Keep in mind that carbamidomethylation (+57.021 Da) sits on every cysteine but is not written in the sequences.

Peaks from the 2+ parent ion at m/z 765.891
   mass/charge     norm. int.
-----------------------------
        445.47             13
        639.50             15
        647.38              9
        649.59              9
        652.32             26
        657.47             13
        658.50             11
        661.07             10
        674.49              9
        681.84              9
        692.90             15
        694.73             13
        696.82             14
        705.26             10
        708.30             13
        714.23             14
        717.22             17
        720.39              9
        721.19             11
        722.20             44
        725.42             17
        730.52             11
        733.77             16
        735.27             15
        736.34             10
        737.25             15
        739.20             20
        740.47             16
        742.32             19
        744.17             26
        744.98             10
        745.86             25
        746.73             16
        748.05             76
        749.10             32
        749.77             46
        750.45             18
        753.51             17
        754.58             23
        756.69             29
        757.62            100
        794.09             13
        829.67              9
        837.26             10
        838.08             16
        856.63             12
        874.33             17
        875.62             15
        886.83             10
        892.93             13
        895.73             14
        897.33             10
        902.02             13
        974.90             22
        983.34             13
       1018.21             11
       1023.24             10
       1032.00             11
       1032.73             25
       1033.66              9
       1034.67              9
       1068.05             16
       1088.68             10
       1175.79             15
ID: QVKSVDQGEDVAAGK
How sure: very strong, 98%
Molecular formula: C63H107N19O25
Explained intensity: 5%
Backbone bonds with an ion: 3 of 14
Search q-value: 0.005
From protein: PDZ domain-containing protein 8 (Pdzd8, B9EJ80)
Protein positions: 628-642
Species: Mus musculus
Precursor neutral mass: 1529.767 Da
Matched peaks: 445.47 y5; 657.47 b6; 874.33 y9; 1088.68 y11

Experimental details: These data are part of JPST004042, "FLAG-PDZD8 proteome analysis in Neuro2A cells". Origin (species): Mus musculus. Experimental condition: strain: Neuro2A; material: cells; extract: anti-FLAG immunoprecipitate, SDS-PAGE separated. Proteolytic enzyme: trypsin. These spectra were measured on LTQ Orbitrap. Expect fragment mass errors of up to 0.5 m/z.